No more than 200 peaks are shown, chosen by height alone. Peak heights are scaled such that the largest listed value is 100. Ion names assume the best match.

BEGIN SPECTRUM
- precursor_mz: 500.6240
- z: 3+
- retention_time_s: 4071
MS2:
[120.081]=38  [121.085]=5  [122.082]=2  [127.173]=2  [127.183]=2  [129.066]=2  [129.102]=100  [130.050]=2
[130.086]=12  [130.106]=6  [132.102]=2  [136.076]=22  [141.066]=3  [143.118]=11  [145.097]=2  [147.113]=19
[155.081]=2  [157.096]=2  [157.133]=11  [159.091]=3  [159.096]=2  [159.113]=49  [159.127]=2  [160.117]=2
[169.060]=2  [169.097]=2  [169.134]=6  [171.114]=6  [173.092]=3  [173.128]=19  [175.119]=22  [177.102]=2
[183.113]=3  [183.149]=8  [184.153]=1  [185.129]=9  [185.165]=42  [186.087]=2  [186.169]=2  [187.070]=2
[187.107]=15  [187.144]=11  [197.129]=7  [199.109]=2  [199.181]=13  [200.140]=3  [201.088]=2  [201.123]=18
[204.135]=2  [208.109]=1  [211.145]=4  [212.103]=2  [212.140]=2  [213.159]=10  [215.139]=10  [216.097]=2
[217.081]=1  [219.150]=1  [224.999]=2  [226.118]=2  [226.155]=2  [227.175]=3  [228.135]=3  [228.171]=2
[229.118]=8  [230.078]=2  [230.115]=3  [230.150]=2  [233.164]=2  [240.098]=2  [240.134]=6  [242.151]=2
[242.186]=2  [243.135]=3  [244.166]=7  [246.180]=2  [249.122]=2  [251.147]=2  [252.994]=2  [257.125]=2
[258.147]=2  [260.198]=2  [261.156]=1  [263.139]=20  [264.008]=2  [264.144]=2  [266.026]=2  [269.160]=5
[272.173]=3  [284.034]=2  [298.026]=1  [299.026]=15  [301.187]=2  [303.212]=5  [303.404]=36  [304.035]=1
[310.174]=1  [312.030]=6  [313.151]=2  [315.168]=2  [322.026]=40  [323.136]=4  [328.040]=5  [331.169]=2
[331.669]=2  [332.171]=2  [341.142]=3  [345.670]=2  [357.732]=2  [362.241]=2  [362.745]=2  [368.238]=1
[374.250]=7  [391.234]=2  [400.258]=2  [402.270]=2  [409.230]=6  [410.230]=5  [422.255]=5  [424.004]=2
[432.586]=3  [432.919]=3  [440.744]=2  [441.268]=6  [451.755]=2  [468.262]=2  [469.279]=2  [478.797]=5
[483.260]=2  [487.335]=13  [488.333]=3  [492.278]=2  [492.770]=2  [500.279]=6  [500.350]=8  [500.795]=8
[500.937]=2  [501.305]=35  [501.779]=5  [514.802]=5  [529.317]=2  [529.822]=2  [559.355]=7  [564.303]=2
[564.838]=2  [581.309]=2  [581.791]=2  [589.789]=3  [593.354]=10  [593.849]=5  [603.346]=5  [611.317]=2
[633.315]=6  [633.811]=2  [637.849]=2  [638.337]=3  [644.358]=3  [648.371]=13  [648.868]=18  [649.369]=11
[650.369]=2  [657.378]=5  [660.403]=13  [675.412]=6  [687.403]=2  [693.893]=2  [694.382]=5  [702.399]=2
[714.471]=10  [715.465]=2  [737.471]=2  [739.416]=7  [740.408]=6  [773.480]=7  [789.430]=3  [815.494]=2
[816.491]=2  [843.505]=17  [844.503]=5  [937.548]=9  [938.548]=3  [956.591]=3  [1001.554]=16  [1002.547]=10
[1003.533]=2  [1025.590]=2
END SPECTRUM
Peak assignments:
m/z 159.113: a2+
m/z 175.119: y1+
m/z 648.868: y12-NH3++
m/z 843.505: y7+
m/z 187.107: b2+
m/z 648.371: y12-H2O++
m/z 487.335: y4+
m/z 649.369: y12-NH3++ iso1
m/z 593.354: y11++
m/z 374.250: y3+
m/z 244.166: y4++
m/z 478.797: y8++
m/z 844.503: y7+ iso1
m/z 303.212: y2+
m/z 657.378: y12++
m/z 422.255: y7++
m/z 488.333: y4+ iso1
m/z 230.115: GAT internal
m/z 956.591: y8+
m/z 169.097: b2-H2O+
m/z 529.317: y9++
m/z 529.822: y9++ iso1
m/z 212.103: GAT-H2O internal
m/z 160.117: a2+ iso1
m/z 257.125: QGA internal
m/z 564.838: y10++
m/z 315.168: b3+
m/z 357.732: y6++
Top hit: SVQGATLENILAKR 0.99
Calculated mass: 1498.8467 Da
Precursor mass error: +2.3 ppm
Share of listed intensity explained: 20%
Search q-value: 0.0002
Residues whose order the peaks leave open: S1-V2, N9-I10

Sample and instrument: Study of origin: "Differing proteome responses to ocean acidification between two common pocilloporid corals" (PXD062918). Organism(s): Stylophora pistillata. The sample: material: whole body tissue; treatment: seawater pCO2 ~480 ppm (control); time: 62 days; medium: seawater at 28 C; method: Q Exactive HF, label-free. Peptides were produced with trypsin as the protease. Ions fragmented via HCD.